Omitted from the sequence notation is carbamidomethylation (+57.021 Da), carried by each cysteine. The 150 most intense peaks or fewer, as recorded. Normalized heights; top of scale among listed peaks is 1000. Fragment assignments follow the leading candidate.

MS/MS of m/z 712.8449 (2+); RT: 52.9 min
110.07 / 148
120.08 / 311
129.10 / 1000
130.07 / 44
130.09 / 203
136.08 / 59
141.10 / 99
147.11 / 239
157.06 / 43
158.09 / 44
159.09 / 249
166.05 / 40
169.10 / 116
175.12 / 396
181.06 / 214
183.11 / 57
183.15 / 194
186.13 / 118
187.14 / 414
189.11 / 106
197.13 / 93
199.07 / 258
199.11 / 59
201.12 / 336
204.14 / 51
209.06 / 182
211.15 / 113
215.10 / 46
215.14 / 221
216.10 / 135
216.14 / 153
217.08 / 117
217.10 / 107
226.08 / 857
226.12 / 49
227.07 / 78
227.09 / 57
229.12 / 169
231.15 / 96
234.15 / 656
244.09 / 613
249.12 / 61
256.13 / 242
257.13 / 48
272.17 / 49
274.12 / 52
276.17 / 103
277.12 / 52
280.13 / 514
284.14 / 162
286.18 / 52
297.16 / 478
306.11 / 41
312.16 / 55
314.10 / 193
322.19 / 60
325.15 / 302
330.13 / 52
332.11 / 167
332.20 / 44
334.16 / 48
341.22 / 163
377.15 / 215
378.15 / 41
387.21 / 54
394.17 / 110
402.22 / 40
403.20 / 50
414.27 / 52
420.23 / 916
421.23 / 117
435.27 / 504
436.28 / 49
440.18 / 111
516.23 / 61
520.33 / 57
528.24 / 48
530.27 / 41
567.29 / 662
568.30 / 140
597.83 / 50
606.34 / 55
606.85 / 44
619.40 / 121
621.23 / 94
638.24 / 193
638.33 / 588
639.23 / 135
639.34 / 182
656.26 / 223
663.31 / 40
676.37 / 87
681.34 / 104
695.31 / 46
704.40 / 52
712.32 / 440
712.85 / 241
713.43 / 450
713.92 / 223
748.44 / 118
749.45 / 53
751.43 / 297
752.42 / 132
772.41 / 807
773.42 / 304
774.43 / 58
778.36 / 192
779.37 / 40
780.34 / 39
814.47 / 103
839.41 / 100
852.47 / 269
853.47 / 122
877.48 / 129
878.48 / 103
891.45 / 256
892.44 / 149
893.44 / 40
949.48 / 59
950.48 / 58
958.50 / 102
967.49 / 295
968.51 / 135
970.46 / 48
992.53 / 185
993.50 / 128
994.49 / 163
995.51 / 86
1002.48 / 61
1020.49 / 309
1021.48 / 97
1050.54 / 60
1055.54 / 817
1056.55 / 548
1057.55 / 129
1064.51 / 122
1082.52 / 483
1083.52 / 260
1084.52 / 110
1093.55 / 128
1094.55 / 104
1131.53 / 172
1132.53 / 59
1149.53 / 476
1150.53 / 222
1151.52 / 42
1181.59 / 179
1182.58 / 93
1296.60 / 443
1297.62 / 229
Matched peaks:
147.11: y1
234.15: y2
420.23: y3
567.29: y4
638.33: y5
852.47: y7
967.49: y8
1082.52: y9
1181.59: y10
244.09: b2
129.10: y1-H2O
130.09: y1-NH3
216.14: y2-H2O
402.22: y3-H2O
403.20: y3-NH3
949.48: y8-H2O
1064.51: y9-H2O
226.08: b2-H2O
227.07: b2-NH3
325.15: b3-H2O
440.18: b4-H2O
656.26: b6-H2O
216.10: a2
286.18: internal TLA
314.10: internal DDT-H2O
330.13: internal VDD
332.11: internal DDT
332.20: internal LAF
120.08: imm F
159.09: imm W
227.09: b2-H2O M+1
421.23: y3 M+1
568.30: y4 M+1
639.34: y5 M+1
853.47: y7 M+1
950.48: y8-H2O M+1
1083.52: y9 M+1
1084.52: y9 M+2
Top candidate: Q(+0.98)NVDDTLAFWSK - 70%; QN(+0.98)VDDTLAFWSK - 15%
Source protein: Vitamin K-dependent protein C (PROC, P04070) | Location: 74-85 | Neutral mass: 1423.675 Da

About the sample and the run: Sample source (organism): Homo sapiens. Fragmentation = HCD.